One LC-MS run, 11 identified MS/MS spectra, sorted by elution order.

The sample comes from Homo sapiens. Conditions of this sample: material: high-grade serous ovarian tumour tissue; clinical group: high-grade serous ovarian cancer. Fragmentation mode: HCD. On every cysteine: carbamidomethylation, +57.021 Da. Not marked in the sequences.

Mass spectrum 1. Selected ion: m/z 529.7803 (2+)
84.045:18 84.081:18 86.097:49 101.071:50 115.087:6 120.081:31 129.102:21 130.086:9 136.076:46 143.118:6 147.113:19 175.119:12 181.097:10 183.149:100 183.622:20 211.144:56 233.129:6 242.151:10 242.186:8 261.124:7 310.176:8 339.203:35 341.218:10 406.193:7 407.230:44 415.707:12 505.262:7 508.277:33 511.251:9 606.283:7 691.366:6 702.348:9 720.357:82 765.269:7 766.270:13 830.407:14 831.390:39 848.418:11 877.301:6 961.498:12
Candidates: {"PLQPDTPYK": "high"}
Error: +1.5 ppm
Identified fragments:
| m/z | ion |
|---|---|
| 183.149 | a2 |
| 720.357 | y6 |
| 211.144 | b2 |
| 101.071 | immonium Q |
| 86.097 | immonium L/I |
| 136.076 | immonium Y |
| 407.230 | y3 |
| 831.390 | y7-NH3 |
| 339.203 | b3 |
| 508.277 | y4 |
| 129.102 | y1-H2O |
| 147.113 | y1 |
| 84.045 | immonium Q-NH3 |
| 84.081 | immonium K-NH3 |
| 830.407 | y7-H2O |
| 415.707 | y7-H2O 2+ |
| 961.498 | y8 |
| 848.418 | y7 |
| 242.151 | internal-LQ |
| 130.086 | y1-NH3 |
| 702.348 | y6-H2O |
| 310.176 | y2 |
| 261.124 | internal-PY |
| 606.283 | y5-NH3 |
| 233.129 | internal-PY-CO |

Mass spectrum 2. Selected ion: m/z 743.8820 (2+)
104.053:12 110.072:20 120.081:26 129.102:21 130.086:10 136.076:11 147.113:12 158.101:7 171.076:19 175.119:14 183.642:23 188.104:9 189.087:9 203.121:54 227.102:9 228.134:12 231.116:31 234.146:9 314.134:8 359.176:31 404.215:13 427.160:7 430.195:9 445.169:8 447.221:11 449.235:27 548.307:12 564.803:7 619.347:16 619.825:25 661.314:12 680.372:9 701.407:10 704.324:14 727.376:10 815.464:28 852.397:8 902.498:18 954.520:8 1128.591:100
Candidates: {"MVQPQ(+0.98)SPVAVSQSK": "high"}
Error: -0.2 ppm
Identified fragments:
| m/z | ion |
|---|---|
| 1128.591 | y11 |
| 203.121 | a2 |
| 359.176 | b3 |
| 231.116 | b2 |
| 815.464 | y8 |
| 449.235 | y4 |
| 619.825 | y12-H2O 2+ |
| 129.102 | y1-H2O |
| 902.498 | y9 |
| 619.347 | y6 |
| 228.134 | internal-VQ |
| 147.113 | y1 |
| 548.307 | y5 |
| 104.053 | immonium M |
| 130.086 | y1-NH3 |
| 234.146 | y2 |
| 227.102 | internal-PQ(+0.98) |
| 314.134 | internal-PQ(+0.98)S |
| 564.803 | y11 2+ |

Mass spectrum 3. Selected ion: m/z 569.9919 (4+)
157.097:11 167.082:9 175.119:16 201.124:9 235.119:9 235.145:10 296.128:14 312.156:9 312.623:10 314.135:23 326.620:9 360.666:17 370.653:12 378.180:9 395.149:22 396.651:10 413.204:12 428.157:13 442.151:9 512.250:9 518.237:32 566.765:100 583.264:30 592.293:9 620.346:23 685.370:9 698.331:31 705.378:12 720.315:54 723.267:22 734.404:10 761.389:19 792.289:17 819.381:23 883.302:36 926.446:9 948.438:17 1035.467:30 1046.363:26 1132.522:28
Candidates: {"CPHPCACYVPSEVHCTFR": "high"}
Error: +0.1 ppm
Identified fragments:
| m/z | ion |
|---|---|
| 566.765 | y9 2+ |
| 720.315 | y5 |
| 883.302 | b7 |
| 518.237 | y8 2+ |
| 583.264 | y4 |
| 1035.467 | y8 |
| 1132.522 | y9 |
| 1046.363 | b8 |
| 314.135 | internal-PSE |
| 723.267 | b6 |
| 395.149 | b3 |
| 948.438 | y7 |
| 360.666 | y5 2+ |
| 175.119 | y1 |
| 413.204 | internal-VPSE |
| 378.180 | y9 3+ |
| 442.151 | b7 2+ |
| 235.119 | internal-PH |
| 326.620 | b5 2+ |

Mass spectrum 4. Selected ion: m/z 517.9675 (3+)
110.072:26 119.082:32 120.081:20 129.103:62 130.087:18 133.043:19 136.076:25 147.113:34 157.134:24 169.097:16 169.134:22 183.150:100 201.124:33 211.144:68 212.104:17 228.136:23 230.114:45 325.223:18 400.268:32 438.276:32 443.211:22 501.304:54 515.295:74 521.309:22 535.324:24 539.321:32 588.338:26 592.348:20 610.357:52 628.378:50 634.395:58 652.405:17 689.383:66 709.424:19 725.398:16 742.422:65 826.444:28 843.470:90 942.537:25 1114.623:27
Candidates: {"PLVQTAVTNIDRPK": "high"}
Error: +1.7 ppm
Identified fragments:
| m/z | ion |
|---|---|
| 183.150 | a2 |
| 843.470 | y7 |
| 515.295 | y4 |
| 211.144 | b2 |
| 742.422 | y6 |
| 129.103 | y1-H2O |
| 610.357 | b6 |
| 628.378 | y5 |
| 230.114 | internal-QT |
| 147.113 | y1 |
| 201.124 | internal-VT |
| 400.268 | y3 |
| 539.321 | b5 |
| 438.276 | b4 |
| 826.444 | y7-NH3 |
| 1114.623 | y10 |
| 942.537 | y8 |
| 228.136 | internal-VQ |
| 521.309 | b5-H2O |
| 592.348 | b6-H2O |
| 709.424 | b7 |
| 130.087 | y1-NH3 |
| 212.104 | internal-QT-H2O |
| 725.398 | y6-NH3 |

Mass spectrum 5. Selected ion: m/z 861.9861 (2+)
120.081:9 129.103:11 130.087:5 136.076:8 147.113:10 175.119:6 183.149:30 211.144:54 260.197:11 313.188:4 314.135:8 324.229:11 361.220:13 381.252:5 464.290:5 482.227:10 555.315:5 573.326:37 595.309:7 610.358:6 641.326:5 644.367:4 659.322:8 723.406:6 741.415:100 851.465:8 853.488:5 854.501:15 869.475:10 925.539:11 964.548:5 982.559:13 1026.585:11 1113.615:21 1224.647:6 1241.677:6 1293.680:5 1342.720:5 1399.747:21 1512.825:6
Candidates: {"PLIGTQSTAIPAPTDLK": "high"}
Error: +0.8 ppm
Identified fragments:
| m/z | ion |
|---|---|
| 741.415 | y7 |
| 211.144 | b2 |
| 573.326 | y5 |
| 183.149 | a2 |
| 1399.747 | y14 |
| 1113.615 | y11 |
| 854.501 | y8 |
| 982.559 | b10 |
| 129.103 | y1-H2O |
| 1026.585 | y10 |
| 925.539 | y9 |
| 324.229 | b3 |
| 260.197 | y2 |
| 869.475 | b9 |
| 482.227 | internal-PAPTD |
| 147.113 | y1 |
| 851.465 | b9-H2O |
| 314.135 | internal-PTD |
| 595.309 | internal-PAPTDL |
| 1512.825 | y15 |
| 1224.647 | y12-NH3 |
| 1241.677 | y12 |
| 723.406 | y7-H2O |
| 610.358 | b6 |
| 964.548 | b10-H2O |
| 1342.720 | y13 |
| 381.252 | b4 |
| 130.087 | y1-NH3 |
| 464.290 | b5-H2O |
| 555.315 | y5-H2O |
| 644.367 | y6 |

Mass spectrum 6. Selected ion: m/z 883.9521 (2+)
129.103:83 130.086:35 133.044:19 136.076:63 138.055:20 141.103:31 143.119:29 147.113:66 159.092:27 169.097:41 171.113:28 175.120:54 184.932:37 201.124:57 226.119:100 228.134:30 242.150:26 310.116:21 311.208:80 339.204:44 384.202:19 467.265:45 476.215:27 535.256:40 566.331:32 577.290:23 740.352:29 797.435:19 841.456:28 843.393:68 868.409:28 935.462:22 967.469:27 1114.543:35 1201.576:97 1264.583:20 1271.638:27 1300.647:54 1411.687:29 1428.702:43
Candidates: {"PAGIQVSFVQYSDEVK": "high"}
Error: +0.6 ppm
Identified fragments:
| m/z | ion |
|---|---|
| 226.119 | b3 |
| 1201.576 | y10 |
| 129.103 | y1-H2O |
| 311.208 | a4 |
| 147.113 | y1 |
| 136.076 | immonium Y |
| 1300.647 | y11 |
| 467.265 | b5 |
| 339.204 | b4 |
| 1428.702 | y12 |
| 169.097 | b2 |
| 1114.543 | y9 |
| 130.086 | y1-NH3 |
| 566.331 | b6 |
| 141.103 | a2 |
| 228.134 | internal-QV |
| 1411.687 | y12-NH3 |
| 740.352 | y6 |
| 143.119 | internal-GI-CO |
| 171.113 | internal-GI |
| 868.409 | y7 |
| 967.469 | y8 |
| 242.150 | internal-IQ |
| 577.290 | y5 |

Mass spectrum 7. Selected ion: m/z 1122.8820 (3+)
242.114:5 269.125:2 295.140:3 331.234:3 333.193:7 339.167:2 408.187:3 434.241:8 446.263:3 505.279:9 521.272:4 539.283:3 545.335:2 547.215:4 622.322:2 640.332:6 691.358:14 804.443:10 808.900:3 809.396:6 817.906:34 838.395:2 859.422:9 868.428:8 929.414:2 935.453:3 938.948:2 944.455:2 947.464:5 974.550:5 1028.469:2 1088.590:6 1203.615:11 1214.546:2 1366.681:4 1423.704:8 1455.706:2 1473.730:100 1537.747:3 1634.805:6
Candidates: {"(+42.01)-LNGVYYQGGTYSKASTPNGYDNGIIWATWK": "fairly high"}
Error: +7.4 ppm
Identified fragments:
| m/z | ion |
|---|---|
| 817.906 | y14 2+ |
| 691.358 | y5 |
| 1203.615 | y10 |
| 804.443 | y6 |
| 859.422 | y15-H2O 2+ |
| 505.279 | y4 |
| 434.241 | y3 |
| 1423.704 | y12 |
| 868.428 | y15 2+ |
| 333.193 | y2 |
| 1088.590 | y9 |
| 809.396 | y14-NH3 2+ |
| 1634.805 | y14 |
| 947.464 | y17 2+ |
| 974.550 | y8 |
| 547.215 | internal-PNGYD |
| 1366.681 | y11 |
| 1537.747 | y13 |
| 808.900 | y14-H2O 2+ |
| 269.125 | internal-PNG |
| 1455.706 | b13-H2O |
| 938.948 | y17-NH3 2+ |

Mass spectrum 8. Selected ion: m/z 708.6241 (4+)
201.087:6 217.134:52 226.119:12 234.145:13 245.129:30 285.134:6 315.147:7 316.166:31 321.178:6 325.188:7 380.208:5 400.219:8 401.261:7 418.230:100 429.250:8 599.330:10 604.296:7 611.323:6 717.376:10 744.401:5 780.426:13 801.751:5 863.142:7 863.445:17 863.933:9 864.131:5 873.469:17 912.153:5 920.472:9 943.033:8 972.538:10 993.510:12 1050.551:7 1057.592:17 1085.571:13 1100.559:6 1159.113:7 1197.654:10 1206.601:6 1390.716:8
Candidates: {"PFAIWQITDRDYKPQVGVIADPSSK": "high"}
Error: +0.7 ppm
Identified fragments:
| m/z | ion |
|---|---|
| 418.230 | y4 |
| 217.134 | a2 |
| 316.166 | b3 |
| 245.129 | b2 |
| 873.469 | y9 |
| 234.145 | y2 |
| 226.119 | internal-PQ |
| 599.330 | y12 2+ |
| 717.376 | y7 |
| 1197.654 | y12 |
| 972.538 | y10 |
| 400.219 | y4-H2O |
| 429.250 | b4 |
| 604.296 | y6 |
| 315.147 | internal-WQ |
| 325.188 | internal-PQV |
| 321.178 | y3 |
| 1100.559 | y20-NH3 2+ |
| 801.751 | y21 3+ |
| 912.153 | y24 3+ |

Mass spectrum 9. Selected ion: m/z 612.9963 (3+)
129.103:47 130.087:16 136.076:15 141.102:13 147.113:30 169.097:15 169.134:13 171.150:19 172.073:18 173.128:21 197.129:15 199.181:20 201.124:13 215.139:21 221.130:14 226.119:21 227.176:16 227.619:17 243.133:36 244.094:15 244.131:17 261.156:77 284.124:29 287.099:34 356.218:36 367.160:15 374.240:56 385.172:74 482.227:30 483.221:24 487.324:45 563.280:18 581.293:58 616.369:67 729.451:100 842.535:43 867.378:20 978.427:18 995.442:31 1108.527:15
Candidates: {"PADTPVGNDQLLEILNK": "high"}
Error: +2.3 ppm
Identified fragments:
| m/z | ion |
|---|---|
| 729.451 | y6 |
| 261.156 | y2 |
| 385.172 | b4 |
| 616.369 | y5 |
| 581.293 | b6 |
| 374.240 | y3 |
| 129.103 | y1-H2O |
| 487.324 | y4 |
| 842.535 | y7 |
| 356.218 | internal-LLE |
| 243.133 | internal-LE |
| 287.099 | internal-GND |
| 995.442 | b10 |
| 482.227 | b5 |
| 147.113 | y1 |
| 284.124 | b3 |
| 483.221 | internal-PVGND |
| 215.139 | internal-LE-CO |
| 199.181 | internal-LL-CO |
| 867.378 | b9 |
| 978.427 | b10-NH3 |
| 172.073 | internal-GN |
| 563.280 | b6-H2O |
| 244.131 | y2-NH3 |
| 130.087 | y1-NH3 |
| 227.176 | internal-LL |
| 244.094 | internal-DQ |
| 367.160 | b4-H2O |
| 169.097 | b2 |
| 1108.527 | b11 |
| 197.129 | internal-PV |
| 141.102 | a2 |
| 169.134 | internal-PV-CO |

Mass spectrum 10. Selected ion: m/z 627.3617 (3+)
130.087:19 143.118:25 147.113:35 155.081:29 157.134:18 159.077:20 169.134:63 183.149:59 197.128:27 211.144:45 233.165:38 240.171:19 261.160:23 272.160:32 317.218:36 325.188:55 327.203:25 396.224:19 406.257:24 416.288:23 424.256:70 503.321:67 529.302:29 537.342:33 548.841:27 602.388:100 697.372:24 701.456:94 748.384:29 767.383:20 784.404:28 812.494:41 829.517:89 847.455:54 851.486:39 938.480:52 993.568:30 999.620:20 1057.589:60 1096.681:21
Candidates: {"PLNVLCSPGIQVVSVGIK": "high"}
Error: +1.7 ppm
Identified fragments:
| m/z | ion |
|---|---|
| 602.388 | y6 |
| 701.456 | y7 |
| 829.517 | y8 |
| 424.256 | b4 |
| 503.321 | y5 |
| 183.149 | a2 |
| 325.188 | b3 |
| 938.480 | b9 |
| 211.144 | b2 |
| 812.494 | y8-NH3 |
| 317.218 | y3 |
| 147.113 | y1 |
| 537.342 | b5 |
| 155.081 | internal-PG |
| 784.404 | b7 |
| 548.841 | y11 2+ |
| 327.203 | internal-LNV |
| 406.257 | y8-H2O 2+ |
| 697.372 | b6 |
| 416.288 | y4 |
| 1096.681 | y11 |
| 999.620 | y10 |
| 767.383 | b7-NH3 |
| 396.224 | internal-PGIQ |
| 130.087 | y1-NH3 |

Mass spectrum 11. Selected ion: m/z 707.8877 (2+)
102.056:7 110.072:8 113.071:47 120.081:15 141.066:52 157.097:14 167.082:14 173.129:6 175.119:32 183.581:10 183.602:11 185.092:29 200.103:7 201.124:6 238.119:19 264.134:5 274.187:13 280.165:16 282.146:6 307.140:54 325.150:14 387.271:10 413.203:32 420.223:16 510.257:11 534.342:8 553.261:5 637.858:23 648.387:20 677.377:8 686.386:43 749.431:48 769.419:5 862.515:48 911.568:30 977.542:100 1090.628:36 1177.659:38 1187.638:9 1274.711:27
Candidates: {"(+43.01)-PPSIDLTNFLVR": "high"}
Error: -0.5 ppm
Identified fragments:
| m/z | ion |
|---|---|
| 977.542 | y8 |
| 307.140 | b3-H2O |
| 141.066 | b1 |
| 862.515 | y7 |
| 749.431 | y6 |
| 113.071 | a1 |
| 1177.659 | y10 |
| 1090.628 | y9 |
| 413.203 | internal-PSID |
| 175.119 | y1 |
| 185.092 | internal-PS |
| 1274.711 | y11 |
| 637.858 | y11 2+ |
| 648.387 | y5 |
| 238.119 | b2 |
| 420.223 | b4-H2O |
| 120.081 | immonium F |
| 325.150 | b3 |
| 157.097 | internal-PS-CO |
| 167.082 | internal-PS-H2O |
| 274.187 | y2 |
| 387.271 | y3 |
| 534.342 | y4 |
| 201.124 | internal-SI |
| 173.129 | internal-SI-CO |
| 553.261 | b5 |